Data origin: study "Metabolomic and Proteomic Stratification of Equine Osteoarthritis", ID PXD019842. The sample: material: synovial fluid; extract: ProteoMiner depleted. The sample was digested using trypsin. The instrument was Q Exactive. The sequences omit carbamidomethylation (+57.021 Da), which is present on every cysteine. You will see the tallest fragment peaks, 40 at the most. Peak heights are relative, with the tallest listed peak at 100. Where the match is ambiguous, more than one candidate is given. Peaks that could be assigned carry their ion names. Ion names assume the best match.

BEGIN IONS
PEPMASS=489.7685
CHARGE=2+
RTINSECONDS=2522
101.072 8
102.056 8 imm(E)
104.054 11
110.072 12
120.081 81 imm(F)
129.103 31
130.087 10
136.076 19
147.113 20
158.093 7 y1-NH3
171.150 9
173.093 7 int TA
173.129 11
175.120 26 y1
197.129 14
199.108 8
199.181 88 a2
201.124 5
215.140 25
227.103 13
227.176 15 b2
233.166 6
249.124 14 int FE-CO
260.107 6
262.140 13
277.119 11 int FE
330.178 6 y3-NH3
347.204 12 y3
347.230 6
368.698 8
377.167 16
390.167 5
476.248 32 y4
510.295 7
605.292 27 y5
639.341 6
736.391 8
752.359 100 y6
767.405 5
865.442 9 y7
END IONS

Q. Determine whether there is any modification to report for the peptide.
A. None.

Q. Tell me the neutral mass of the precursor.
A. That works out to 977.522 Da: (m/z − 1.00728) × 2.

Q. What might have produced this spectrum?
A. LIFEETAR
Confidence: 0.99
Other possibilities: none in contention